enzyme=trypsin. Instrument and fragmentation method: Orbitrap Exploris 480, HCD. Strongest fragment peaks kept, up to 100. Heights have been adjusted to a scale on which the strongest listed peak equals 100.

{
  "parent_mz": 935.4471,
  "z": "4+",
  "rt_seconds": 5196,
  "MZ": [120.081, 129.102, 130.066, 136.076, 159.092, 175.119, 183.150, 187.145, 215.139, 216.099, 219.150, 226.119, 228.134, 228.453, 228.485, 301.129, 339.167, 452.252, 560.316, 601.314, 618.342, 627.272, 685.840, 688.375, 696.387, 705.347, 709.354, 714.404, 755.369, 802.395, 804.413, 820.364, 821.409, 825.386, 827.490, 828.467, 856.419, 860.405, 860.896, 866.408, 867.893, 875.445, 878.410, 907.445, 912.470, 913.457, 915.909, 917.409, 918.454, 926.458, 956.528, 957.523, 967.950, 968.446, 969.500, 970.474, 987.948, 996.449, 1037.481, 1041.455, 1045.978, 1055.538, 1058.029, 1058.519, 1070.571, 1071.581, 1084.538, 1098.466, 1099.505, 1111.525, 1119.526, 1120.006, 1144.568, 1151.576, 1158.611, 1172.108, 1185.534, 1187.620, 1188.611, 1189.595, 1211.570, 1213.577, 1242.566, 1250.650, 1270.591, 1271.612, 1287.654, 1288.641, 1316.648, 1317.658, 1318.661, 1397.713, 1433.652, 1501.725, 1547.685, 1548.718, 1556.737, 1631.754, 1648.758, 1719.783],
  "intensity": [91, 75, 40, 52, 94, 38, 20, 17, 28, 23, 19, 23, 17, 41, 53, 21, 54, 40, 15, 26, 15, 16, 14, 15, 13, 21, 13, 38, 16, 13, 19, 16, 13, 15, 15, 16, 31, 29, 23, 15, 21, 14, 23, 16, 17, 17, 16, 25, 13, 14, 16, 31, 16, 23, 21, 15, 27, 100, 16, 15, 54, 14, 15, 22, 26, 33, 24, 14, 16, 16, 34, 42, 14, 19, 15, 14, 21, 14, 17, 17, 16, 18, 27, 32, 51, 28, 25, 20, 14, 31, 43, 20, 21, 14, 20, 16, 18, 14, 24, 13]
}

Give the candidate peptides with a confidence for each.
LTKEEILENWNMFVGSQATNYGEDLTKNHDEL
Match probability: 99%

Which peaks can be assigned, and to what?
- 627.272: y5
- 755.369: y6
- 856.419: y7
- 969.500: y8
- 1084.538: y9
- 1213.577: y10
- 1270.591: y11
- 1433.652: y12
- 1547.685: y13
- 1648.758: y14
- 1719.783: y15
- 860.405: y15^2
- 967.950: y17^2
- 996.449: y18^2
- 1045.978: y19^2
- 1119.526: y20^2
- 215.139: b2
- 601.314: b5
- 714.404: b6
- 827.490: b7
- 956.528: b8
- 1070.571: b9
- 685.840: b11^2
- 1501.725: b12
- 1556.737: b27^2
- 915.909: y16-NH3^2
- 987.948: y18-NH3^2
- 696.387: b6-H2O
- 1631.754: b13-NH3
- 1037.481: b18-NH3^2
- 1144.568: b20-H2O^2
- 187.145: a2
- 216.099: internal SQ
- 301.129: internal NW
- 120.081: imm F
- 136.076: imm Y
- 159.092: imm W
- 968.446: y17^2 iso1
- 1071.581: b9 iso1

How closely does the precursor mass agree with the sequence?
The m/z calculates to 935.4453, so the error is +2.0 ppm.

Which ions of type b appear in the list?
b2, b5, b6, b7, b8, b9, b11, b12 and b27.

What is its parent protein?
Reticulocalbin-1 (RCN1, Q15293), residues 300 to 331.